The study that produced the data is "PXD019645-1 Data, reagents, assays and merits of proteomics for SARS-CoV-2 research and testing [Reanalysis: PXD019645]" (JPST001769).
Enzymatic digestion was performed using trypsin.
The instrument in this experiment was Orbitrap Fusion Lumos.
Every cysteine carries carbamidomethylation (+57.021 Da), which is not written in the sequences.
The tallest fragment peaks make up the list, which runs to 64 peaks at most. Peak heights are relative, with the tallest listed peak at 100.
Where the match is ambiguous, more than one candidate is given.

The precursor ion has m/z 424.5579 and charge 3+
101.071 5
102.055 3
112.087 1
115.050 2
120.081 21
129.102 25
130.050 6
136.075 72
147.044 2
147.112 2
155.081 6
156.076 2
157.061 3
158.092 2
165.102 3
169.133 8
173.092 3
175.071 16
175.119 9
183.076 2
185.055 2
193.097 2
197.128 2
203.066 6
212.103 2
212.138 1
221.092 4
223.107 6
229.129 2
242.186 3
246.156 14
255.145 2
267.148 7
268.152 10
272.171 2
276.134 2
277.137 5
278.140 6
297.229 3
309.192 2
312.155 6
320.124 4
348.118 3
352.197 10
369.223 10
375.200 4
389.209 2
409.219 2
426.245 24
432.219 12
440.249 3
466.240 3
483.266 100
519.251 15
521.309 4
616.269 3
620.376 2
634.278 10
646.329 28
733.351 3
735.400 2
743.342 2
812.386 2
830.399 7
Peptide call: EALKPVDSGEAR
Conf.: 99%
Mods: none; Elemental formula: C53H90N16O20; Theoretical neutral mass: 1270.6517 Da; Precursor error: +0.1 ppm; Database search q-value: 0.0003; Stretches of unproven order: E1-K4
Peak labels: 175.119 y1 +R, 246.156 y2 +A, 375.200 y3 +E, 432.219 y4 +G, 519.251 y5 +S, 634.278 y6 +D, 733.351 y7 +V, 830.399 y8 +P, 158.092 y1-17, 229.129 y2-17, 616.269 y6-18, 812.386 y8-18, 183.076 b2-18, 521.309 b5-18, 620.376 b6-18, 735.400 b7-18, 102.055 a1, 173.092 a2, 112.087 immonium R-17